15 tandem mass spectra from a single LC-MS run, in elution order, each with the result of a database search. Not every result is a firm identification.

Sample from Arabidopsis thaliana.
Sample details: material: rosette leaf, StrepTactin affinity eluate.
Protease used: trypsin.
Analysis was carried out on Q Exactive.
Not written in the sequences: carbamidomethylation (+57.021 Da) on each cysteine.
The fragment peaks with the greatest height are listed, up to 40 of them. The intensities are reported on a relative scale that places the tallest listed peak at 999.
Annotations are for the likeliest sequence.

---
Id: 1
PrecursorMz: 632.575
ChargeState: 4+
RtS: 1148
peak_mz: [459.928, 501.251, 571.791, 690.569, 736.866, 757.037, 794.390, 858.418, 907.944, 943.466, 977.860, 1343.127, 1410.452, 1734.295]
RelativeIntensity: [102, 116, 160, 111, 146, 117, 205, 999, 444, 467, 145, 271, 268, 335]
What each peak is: 736.866: y(12)++, 794.390: y(13)++, 858.418: y(15)++, 907.944: y(16)++, 943.466: y(17)++
Peptide: SEVLNVAVGADGEKPKEEEERNK - about even

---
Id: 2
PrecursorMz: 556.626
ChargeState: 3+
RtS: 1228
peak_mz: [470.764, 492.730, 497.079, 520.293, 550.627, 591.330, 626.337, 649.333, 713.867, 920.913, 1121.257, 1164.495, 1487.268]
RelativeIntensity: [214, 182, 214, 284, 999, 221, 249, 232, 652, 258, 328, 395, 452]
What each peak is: 470.764: y(9)++, 520.293: y(10)++, 550.627: prec-H2O+++, 649.333: y(12)++, 713.867: y(13)++
Peptide: QLEEEVEVRGPPASK - highly likely
Modifications: none | Calculated mass: 1666.8526 Da

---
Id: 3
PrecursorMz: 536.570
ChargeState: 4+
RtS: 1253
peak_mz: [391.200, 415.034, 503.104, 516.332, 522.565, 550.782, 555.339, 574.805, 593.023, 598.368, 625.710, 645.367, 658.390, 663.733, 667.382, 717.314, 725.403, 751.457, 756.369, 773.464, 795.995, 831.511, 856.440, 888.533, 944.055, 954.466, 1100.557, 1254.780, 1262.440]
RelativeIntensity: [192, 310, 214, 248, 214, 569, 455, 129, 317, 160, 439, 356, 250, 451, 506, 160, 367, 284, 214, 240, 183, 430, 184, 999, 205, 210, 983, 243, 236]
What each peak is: 516.332: y(4)+, 625.710: y(17)+++, 645.367: y(5)+, 663.733: y(18)+++, 773.464: y(6)+, 795.995: y(14)++, 831.511: y(15)++, 888.533: y(16)++
Peptide: GPNVNAAVRPLPALKENVKR - highly likely
Modifications: none | Calculated mass: 2142.2386 Da

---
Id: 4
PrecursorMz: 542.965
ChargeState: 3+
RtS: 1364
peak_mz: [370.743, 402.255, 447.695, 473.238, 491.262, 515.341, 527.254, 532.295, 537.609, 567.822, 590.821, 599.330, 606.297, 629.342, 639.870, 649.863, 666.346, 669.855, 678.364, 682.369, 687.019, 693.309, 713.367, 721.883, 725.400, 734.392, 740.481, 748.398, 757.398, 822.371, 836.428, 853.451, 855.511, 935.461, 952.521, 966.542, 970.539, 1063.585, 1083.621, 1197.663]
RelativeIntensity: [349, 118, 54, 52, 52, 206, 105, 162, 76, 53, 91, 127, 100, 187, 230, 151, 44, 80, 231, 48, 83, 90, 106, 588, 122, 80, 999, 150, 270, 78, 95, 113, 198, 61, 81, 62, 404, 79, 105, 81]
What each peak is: 370.743: y(6)++, 527.254: b(6)-NH3+, 590.821: y(10)-NH3++, 599.330: y(10)++, 649.863: y(11)++, 669.855: b(13)++, 678.364: y(12)++, 713.367: y(13)-NH3++, 721.883: y(13)++, 740.481: y(6)+, 748.398: y(14)-H2O++, 757.398: y(14)++, 855.511: y(7)+, 952.521: y(8)-H2O+, 970.539: y(8)+, 1083.621: y(9)+, 1197.663: y(10)+
Peptide: IASGTNLDDPKLINR - almost certain
Modifications: none | Calculated mass: 1625.8737 Da

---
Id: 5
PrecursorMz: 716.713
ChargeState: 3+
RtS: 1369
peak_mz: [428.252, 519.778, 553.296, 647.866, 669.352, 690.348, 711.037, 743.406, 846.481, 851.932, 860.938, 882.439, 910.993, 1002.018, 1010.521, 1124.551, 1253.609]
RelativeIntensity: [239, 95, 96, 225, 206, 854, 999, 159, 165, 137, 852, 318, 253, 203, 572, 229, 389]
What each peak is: 428.252: b(4)+, 553.296: y(4)+, 711.037: prec-NH3+++, 851.932: y(14)-H2O++, 860.938: y(14)++, 882.439: y(7)+, 1002.018: y(17)-NH3++, 1010.521: y(17)++, 1124.551: y(9)+, 1253.609: y(10)+
Peptide: KGEIPELKEELNSQYKDK - highly likely
Modifications: none | Calculated mass: 2147.1110 Da

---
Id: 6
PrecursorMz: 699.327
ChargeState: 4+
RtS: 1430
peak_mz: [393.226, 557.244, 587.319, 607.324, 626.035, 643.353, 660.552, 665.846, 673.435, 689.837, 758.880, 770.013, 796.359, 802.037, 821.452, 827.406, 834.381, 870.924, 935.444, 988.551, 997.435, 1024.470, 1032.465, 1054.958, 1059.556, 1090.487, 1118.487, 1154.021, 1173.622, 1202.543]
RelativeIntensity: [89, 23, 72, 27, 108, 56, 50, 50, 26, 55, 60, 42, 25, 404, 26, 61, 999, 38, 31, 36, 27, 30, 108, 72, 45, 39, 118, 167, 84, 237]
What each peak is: 393.226: y(3)+, 607.324: y(5)+, 626.035: y(22)++++, 665.846: y(11)++, 758.880: y(13)++, 802.037: y(21)+++, 821.452: y(7)+, 827.406: y(14)++, 834.381: y(22)+++, 870.924: y(15)++, 1032.465: y(17)++, 1059.556: y(9)+, 1118.487: y(19)++, 1154.021: y(20)++, 1202.543: y(21)++
Peptide: GVHPPAGDYCSHADRDHTTLVDAFR - almost certain
Modifications: only the fixed ones | Calculated mass: 2793.2678 Da

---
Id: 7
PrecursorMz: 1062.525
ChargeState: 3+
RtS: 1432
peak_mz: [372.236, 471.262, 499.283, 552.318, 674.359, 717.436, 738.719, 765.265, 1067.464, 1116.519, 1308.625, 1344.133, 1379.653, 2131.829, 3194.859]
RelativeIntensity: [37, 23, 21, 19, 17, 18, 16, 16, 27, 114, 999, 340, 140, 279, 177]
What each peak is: 499.283: b(5)+, 552.318: b(6)-H2O+, 1116.519: y(22)++, 1308.625: y(26)++, 1344.133: y(27)++, 1379.653: y(28)++
Peptide: VVTQAAPSSIVESSQAEGGGEKTGVEADEPQK - about even

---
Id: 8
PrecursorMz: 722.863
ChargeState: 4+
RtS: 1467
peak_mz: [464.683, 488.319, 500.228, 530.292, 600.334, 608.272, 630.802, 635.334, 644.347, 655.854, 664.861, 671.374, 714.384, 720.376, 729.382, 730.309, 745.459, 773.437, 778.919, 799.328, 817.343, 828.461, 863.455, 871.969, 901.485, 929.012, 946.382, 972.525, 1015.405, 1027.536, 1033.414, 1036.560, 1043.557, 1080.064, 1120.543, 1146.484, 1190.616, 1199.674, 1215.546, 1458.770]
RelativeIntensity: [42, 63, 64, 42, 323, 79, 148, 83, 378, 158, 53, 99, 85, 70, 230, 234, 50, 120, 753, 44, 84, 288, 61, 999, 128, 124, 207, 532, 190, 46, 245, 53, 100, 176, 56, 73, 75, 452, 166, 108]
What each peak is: 464.683: b(8)-H2O++, 488.319: y(4)+, 500.228: b(4)+, 600.334: y(10)++, 608.272: b(11)-H2O++, 655.854: y(11)-H2O++, 664.861: y(11)++, 720.376: y(19)+++, 729.382: y(12)++, 730.309: b(6)+, 745.459: y(6)+, 778.919: y(13)++, 799.328: b(7)-H2O+, 817.343: b(7)+, 828.461: y(14)++, 863.455: y(15)-NH3++, 871.969: y(15)++, 946.382: b(8)+, 1015.405: b(9)-H2O+, 1027.536: y(18)-H2O++, 1033.414: b(9)+, 1036.560: y(18)++, 1080.064: y(19)++, 1146.484: b(10)+, 1199.674: y(10)+
Peptide: RNDNTESESLSVVEEPKNDKELSLR - almost certain
Modifications: none | Calculated mass: 2887.4159 Da

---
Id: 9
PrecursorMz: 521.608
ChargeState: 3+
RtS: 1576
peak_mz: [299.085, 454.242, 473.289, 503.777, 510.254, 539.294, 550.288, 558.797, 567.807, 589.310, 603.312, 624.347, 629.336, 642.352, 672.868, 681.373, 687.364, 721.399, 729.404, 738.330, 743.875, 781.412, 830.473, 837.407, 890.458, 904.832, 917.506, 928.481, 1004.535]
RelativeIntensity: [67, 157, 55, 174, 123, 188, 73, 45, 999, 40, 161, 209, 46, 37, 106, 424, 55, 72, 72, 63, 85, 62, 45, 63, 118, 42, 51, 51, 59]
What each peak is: 454.242: y(8)++, 503.777: y(9)++, 539.294: y(10)++, 558.797: y(11)-H2O++, 567.807: y(11)++, 624.347: y(12)++, 681.373: y(13)++, 890.458: y(8)-NH3+
Peptide: SNNLGAVGFLGDSRR - highly likely
Modifications: none | Calculated mass: 1561.7961 Da

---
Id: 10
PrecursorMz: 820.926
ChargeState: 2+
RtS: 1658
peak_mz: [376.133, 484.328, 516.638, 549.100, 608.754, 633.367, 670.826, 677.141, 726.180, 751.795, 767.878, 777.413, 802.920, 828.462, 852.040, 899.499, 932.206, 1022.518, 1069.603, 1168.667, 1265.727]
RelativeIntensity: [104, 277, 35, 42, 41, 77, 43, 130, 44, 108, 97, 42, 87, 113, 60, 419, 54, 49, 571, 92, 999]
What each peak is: 376.133: b(3)+, 484.328: y(4)+, 633.367: y(12)++, 828.462: y(7)+, 899.499: y(8)+, 1069.603: y(10)+, 1168.667: y(11)+, 1265.727: y(12)+
Peptide: NTCPVGIATQDPVLR - highly likely
Modifications: only the fixed ones | Calculated mass: 1639.8352 Da

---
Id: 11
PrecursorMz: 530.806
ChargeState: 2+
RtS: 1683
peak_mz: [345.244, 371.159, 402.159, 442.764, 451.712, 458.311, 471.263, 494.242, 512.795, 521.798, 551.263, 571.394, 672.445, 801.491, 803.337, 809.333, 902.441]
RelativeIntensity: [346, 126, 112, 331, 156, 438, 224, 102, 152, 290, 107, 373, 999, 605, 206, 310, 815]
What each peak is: 371.159: b(4)-H2O+, 442.764: y(8)-H2O++, 458.311: y(4)+, 521.798: prec-H2O++, 571.394: y(5)+, 672.445: y(6)+, 801.491: y(7)+
Peptide: TGTETLLGIR - highly likely
Modifications: none | Calculated mass: 1059.5924 Da

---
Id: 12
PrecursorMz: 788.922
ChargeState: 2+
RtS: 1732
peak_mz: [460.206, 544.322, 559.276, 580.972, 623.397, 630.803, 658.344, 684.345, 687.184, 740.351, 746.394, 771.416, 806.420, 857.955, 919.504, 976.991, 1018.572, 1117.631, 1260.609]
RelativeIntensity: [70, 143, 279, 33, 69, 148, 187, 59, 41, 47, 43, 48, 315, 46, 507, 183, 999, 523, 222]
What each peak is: 460.206: b(4)+, 544.322: y(4)+, 559.276: b(5)+, 658.344: b(6)+, 806.420: y(6)+, 919.504: y(7)+, 1018.572: y(8)+
Peptide: SEDKVVIFDLQQR - highly likely
Modifications: none | Calculated mass: 1575.8257 Da

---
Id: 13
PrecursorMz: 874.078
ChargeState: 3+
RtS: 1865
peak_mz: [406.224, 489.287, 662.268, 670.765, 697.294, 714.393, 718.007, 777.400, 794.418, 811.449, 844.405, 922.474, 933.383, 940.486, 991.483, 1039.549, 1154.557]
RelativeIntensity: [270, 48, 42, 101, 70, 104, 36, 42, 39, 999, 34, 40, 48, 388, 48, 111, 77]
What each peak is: 406.224: y(7)++, 489.287: y(4)+, 714.393: y(6)+, 777.400: b(7)+, 794.418: y(7)-NH3+, 811.449: y(7)+, 922.474: y(8)-H2O+, 940.486: y(8)+, 1039.549: y(9)+
Peptide: GIAPQYFSEEDENTVEPPQSVQR - highly likely
Modifications: none | Calculated mass: 2619.2089 Da

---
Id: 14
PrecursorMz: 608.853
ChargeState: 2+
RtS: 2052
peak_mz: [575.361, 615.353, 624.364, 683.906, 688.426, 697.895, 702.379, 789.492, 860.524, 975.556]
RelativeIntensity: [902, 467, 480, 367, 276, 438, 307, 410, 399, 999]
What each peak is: 575.361: y(5)+, 688.426: y(6)+, 789.492: y(7)+, 860.524: y(8)+, 975.556: y(9)+
Peptide: AAVDATIPFLAK - highly likely
Modifications: none | Calculated mass: 1215.6863 Da

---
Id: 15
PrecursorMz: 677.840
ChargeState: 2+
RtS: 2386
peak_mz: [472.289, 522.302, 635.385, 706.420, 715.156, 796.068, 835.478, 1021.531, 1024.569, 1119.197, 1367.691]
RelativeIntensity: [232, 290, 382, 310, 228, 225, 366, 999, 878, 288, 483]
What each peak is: 522.302: y(4)+, 635.385: y(5)+, 706.420: y(6)+, 835.478: y(7)+, 1021.531: y(9)+
Peptide: EGFGEEAISLFR - highly likely
Modifications: none | Calculated mass: 1353.6565 Da | Taxon: Arabidopsis thaliana